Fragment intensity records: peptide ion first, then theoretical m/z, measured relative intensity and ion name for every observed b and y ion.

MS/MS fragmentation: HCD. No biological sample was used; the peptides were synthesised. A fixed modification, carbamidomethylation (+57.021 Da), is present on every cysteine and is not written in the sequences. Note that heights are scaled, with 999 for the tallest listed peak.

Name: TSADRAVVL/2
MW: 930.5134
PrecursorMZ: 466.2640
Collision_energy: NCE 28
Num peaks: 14
132.102 280 y(1)
189.087 160 b(2)
231.170 240 y(2)
301.648 60 b(6)^2
351.182 110 b(7)^2
400.717 20 b(8)^2
531.252 30 b(5)
557.377 30 y(5)
602.289 180 b(6)
672.404 90 y(6)
701.358 999 b(7)
743.441 529 y(7)
800.426 500 b(8)
830.473 180 y(8)

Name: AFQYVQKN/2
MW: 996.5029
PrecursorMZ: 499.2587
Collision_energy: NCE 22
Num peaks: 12
133.061 320 y(1)
219.113 490 b(2)
261.156 410 y(2)
347.171 430 b(3)
389.214 270 y(3)
390.206 579 y(6)^2
463.740 230 y(7)^2
488.283 210 y(4)
510.235 230 b(4)
609.303 260 b(5)
651.346 999 y(5)
779.405 919 y(6)

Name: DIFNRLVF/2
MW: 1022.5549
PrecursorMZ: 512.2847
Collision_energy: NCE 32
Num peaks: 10
166.086 300 y(1)
229.118 160 b(2)
265.155 50 y(2)
323.669 40 b(5)^2
534.340 40 y(4)
646.331 270 b(5)
648.383 230 y(5)
759.415 280 b(6)
795.451 999 y(6)
858.483 180 b(7)

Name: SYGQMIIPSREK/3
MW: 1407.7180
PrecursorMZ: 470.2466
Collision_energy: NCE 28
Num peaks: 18
147.113 10 y(1)
251.103 120 b(2)
308.124 20 b(3)
308.674 150 y(5)^2
365.216 30 y(6)^2
421.758 20 y(7)^2
436.183 40 b(4)
487.279 90 y(8)^2
519.289 40 y(4)
551.308 20 y(9)^2
567.223 90 b(5)
579.819 549 y(10)^2
616.341 999 y(5)
661.350 60 y(11)^2
680.307 50 b(6)
729.425 240 y(6)
842.509 110 y(7)
973.550 80 y(8)

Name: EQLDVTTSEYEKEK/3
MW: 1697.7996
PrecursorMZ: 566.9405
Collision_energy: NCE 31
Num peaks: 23
147.113 268 y(1)
258.108 196 b(2)
276.155 62 y(2)
348.682 41 y(5)^2
371.193 21 b(3)
404.250 144 y(3)
413.203 31 y(6)^2
456.719 165 y(7)^2
507.243 309 y(8)^2
533.293 113 y(4)
557.767 999 y(9)^2
585.288 31 b(5)
607.301 505 y(10)^2
664.814 917 y(11)^2
696.356 258 y(5)
721.357 669 y(12)^2
785.386 10 y(13)^2
825.399 155 y(6)
912.431 391 y(7)
1013.479 278 y(8)
1114.526 227 y(9)
1213.595 21 y(10)
1328.622 21 y(11)

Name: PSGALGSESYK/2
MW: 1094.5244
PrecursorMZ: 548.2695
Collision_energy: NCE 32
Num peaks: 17
147.113 110 y(1)
185.092 270 b(2)
242.114 160 b(3)
310.176 80 y(2)
313.151 280 b(4)
397.208 170 y(3)
426.235 80 b(5)
483.256 10 b(6)
526.251 70 y(4)
613.283 80 y(5)
670.304 519 y(6)
699.331 20 b(8)
783.388 360 y(7)
786.363 30 b(9)
854.425 110 y(8)
911.447 629 y(9)
998.479 999 y(10)

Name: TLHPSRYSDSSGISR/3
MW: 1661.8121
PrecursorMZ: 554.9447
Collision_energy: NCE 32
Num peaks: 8
175.119 20 y(1)
215.139 20 b(2)
352.198 110 b(3)
606.321 70 y(6)
607.792 30 y(11)^2
656.318 999 y(12)^2
724.847 240 y(13)^2
971.443 10 y(9)

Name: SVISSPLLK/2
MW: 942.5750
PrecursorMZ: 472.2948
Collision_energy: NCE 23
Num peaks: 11
147.113 23 y(1)
187.108 772 b(2)
260.197 11 y(2)
300.192 114 b(3)
379.245 363 y(7)^2
387.224 23 b(4)
428.779 11 y(8)^2
470.334 57 y(4)
557.366 114 y(5)
644.398 556 y(6)
757.482 999 y(7)

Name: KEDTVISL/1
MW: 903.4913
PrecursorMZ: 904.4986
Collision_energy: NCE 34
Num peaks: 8
219.134 90 y(2)
258.145 370 b(2)
332.218 60 y(3)
373.172 699 b(3)
474.219 270 b(4)
573.288 999 b(5)
686.372 659 b(6)
773.404 190 b(7)

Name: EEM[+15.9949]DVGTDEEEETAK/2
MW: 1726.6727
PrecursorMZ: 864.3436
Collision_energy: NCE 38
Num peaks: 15
147.113 472 y(1)
218.150 416 y(2)
259.092 694 b(2)
319.198 888 y(3)
406.128 166 b(3)
448.240 583 y(4)
521.155 139 b(4)
577.283 500 y(5)
706.325 278 y(6)
835.368 278 y(7)
950.395 222 y(8)
1051.443 194 y(9)
1108.464 999 y(10)
1207.532 166 y(11)
1322.559 83 y(12)

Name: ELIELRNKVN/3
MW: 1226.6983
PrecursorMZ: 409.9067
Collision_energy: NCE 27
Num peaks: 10
243.134 190 b(2)
315.688 210 y(5)^2
356.218 30 b(3)
372.230 500 y(6)^2
436.751 999 y(7)^2
493.293 739 y(8)^2
549.835 50 y(9)^2
630.368 250 y(5)
743.452 140 y(6)
872.495 50 y(7)

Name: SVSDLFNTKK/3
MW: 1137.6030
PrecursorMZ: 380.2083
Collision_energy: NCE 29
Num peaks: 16
147.113 140 y(1)
187.108 360 b(2)
274.140 10 b(3)
275.208 140 y(2)
319.187 40 y(5)^2
375.729 350 y(6)^2
376.255 130 y(3)
389.167 40 b(4)
433.243 180 y(7)^2
476.759 579 y(8)^2
490.298 500 y(4)
526.293 20 y(9)^2
637.367 999 y(5)
750.451 529 y(6)
865.478 150 y(7)
952.510 50 y(8)

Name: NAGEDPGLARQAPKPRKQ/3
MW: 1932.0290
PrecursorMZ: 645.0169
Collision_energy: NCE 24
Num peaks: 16
147.076 20 y(1)
186.087 280 b(2)
243.109 30 b(3)
372.151 60 b(4)
377.240 20 y(6)^2
487.178 230 b(5)
528.325 20 y(4)
590.357 30 y(10)^2
590.789 30 b(12)^2
675.410 20 y(12)^2
723.936 999 y(13)^2
753.473 60 y(6)
781.450 230 y(14)^2
845.971 100 y(15)^2
874.482 799 y(16)^2
910.000 40 y(17)^2